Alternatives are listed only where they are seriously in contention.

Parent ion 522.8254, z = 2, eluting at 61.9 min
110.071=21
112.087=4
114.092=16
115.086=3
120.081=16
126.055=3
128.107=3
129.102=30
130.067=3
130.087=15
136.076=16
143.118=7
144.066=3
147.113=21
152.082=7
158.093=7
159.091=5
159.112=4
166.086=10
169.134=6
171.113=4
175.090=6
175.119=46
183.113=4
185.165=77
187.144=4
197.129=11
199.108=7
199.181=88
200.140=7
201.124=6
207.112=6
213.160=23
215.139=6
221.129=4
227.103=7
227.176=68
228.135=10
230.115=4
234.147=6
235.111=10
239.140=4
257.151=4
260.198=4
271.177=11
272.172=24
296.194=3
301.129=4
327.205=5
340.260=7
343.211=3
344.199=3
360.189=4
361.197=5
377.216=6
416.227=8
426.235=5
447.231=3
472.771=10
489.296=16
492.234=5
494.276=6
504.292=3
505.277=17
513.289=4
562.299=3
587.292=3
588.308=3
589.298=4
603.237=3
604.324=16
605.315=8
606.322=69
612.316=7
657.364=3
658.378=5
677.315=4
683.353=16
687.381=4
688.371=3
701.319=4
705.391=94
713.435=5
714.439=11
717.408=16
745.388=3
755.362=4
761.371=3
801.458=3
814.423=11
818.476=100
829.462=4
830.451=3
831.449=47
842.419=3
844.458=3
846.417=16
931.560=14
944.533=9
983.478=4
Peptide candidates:
- LLIVTQTTR: 99%
Mods: none | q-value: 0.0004 | Residues whose order the peaks leave open: none
Assigned peaks: 175.119 [y1], 377.216 [y3], 505.277 [y4], 606.322 [y5], 705.391 [y6], 818.476 [y7], 931.560 [y8], 227.176 [b2], 340.260 [b3], 158.093 [y1-NH3], 360.189 [y3-NH3], 588.308 [y5-H2O], 589.298 [y5-NH3], 687.381 [y6-H2O], 688.371 [y6-NH3], 199.181 [a2], 183.113 [internal VT-H2O], 201.124 [internal VT], 230.115 [internal TQ], 112.087 [imm R-NH3]
Further peaks fit a co-eluting peptide: VLNLDKWR, charge 2, m/z 522.30; its peaks: 213.160 [b2], 327.205 [b3], 361.197 [y2], 489.296 [y3], 604.324 [y4], 717.408 [y5], 831.449 [y6], 944.533 [y7]

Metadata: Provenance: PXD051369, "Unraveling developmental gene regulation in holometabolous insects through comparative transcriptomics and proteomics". The sample analysed here came from Bombyx mori. Recorded for this sample: material: whole animal; time: pupa, day 3 post-pupation; stage: pupa. Enzyme: trypsin. Spectra were recorded on Orbitrap Exploris 480 using HCD fragmentation.